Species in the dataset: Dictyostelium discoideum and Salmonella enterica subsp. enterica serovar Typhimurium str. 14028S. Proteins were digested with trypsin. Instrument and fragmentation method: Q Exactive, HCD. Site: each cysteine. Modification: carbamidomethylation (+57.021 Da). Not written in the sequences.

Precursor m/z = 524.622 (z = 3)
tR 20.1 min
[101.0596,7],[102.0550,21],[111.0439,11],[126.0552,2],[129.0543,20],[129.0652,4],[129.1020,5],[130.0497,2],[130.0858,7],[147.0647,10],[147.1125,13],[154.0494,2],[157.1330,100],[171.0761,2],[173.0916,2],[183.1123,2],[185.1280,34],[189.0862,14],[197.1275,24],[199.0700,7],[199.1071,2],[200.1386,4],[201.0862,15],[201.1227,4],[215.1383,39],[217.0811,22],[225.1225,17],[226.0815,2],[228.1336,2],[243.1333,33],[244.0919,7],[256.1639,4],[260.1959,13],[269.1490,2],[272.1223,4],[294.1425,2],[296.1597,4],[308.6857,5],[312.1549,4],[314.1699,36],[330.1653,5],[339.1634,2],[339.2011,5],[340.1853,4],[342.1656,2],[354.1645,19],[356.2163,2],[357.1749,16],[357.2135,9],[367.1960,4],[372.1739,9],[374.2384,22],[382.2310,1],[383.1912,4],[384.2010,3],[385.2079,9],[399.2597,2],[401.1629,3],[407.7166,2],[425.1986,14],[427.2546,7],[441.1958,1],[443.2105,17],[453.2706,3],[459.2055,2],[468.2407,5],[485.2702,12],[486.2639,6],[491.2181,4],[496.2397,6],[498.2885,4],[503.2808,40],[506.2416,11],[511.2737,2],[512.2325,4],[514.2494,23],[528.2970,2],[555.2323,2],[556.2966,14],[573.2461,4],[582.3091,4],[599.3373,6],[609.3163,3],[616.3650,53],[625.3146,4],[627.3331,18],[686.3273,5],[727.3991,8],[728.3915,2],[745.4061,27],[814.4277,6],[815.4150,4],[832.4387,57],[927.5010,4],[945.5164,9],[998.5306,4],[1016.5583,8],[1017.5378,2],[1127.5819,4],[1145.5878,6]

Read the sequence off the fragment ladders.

Converting the precursor at m/z 524.622 (3+) to neutral mass gives 1570.844 Da.

Beginning at water plus a proton (19.018), read the y ions from the C-terminus:
y1 147.1125: +128.0947 = K
y2 260.1959: +113.0834 = L/I
y3 374.2384: +114.0425 = N
y4 503.2808: +129.0424 = E
y5 616.3650: +113.0842 = L/I
y6 745.4061: +129.0411 = E
y7 832.4387: +87.0326 = S
y8 945.5164: +113.0777 = L/I
y9 1016.5583: +71.0419 = A
From the last y ion up to MH+: 555.29 = a stretch that the mass alone does not identify

Starting from a proton (1.007), the b series reads from the N-terminus:
b2 185.1280: +184.1207 = possibly A + L/I
b3 314.1699: +129.0419 = E
b4 427.2546: +113.0847 = L/I
b5 556.2966: +129.0420 = E
b6 627.3331: +71.0365 = A

From these steps alone: <184.1207>ELEALSELENLK. L = Leu or Ile.

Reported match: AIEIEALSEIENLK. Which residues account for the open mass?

184.1207 = AI (calculated 184.121)
Total: 1570.845 Da calculated, 1570.844 Da from the precursor.

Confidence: 99%
What each peak is:
| m/z | ion |
|---|---|
| 102.0550 | imm E |
| 129.1020 | y1-H2O |
| 130.0858 | y1-NH3 |
| 147.1125 | y1 |
| 157.1330 | a2 |
| 173.0916 | int EA-CO |
| 183.1123 | int LS-H2O |
| 185.1280 | b2 |
| 189.0862 | int SE-CO |
| 199.0700 | int SE-H2O |
| 200.1386 | int NL-CO |
| 201.0862 | int EA |
| 201.1227 | int LS |
| 215.1383 | int IE-CO |
| 217.0811 | int SE |
| 225.1225 | int IE-H2O |
| 226.0815 | int EN-H2O |
| 228.1336 | int NL |
| 243.1333 | int IE |
| 244.0919 | int EN |
| 260.1959 | y2 |
| 296.1597 | b3-H2O |
| 308.6857 | y5^2 |
| 312.1549 | int LSE-H2O |
| 314.1699 | b3 |
| 330.1653 | int LSE |
| 339.1634 | int IEN-H2O |
| 354.1645 | int EIE-H2O |
| 356.2163 | int IEI |
| 357.1749 | int IEN |
| 357.2135 | y3-NH3 |
| 372.1739 | int EIE |
| 374.2384 | y3 |
| 399.2597 | a4 |
| 407.7166 | y7-H2O^2 |
| 427.2546 | b4 |
| 443.2105 | int EIEA |
| 459.2055 | int SEIE |
| 485.2702 | y4-H2O |
| 503.2808 | y4 |
| 528.2970 | a5 |
| 556.2966 | b5 |
| 599.3373 | y5-NH3 |
| 609.3163 | b6-H2O |
| 616.3650 | y5 |
| 627.3331 | b6 |
| 727.3991 | y6-H2O |
| 745.4061 | y6 |
| 814.4277 | y7-H2O |
| 815.4150 | y7-NH3 |
| 832.4387 | y7 |
| 945.5164 | y8 |
| 1016.5583 | y9 |
| 1127.5819 | y10-H2O |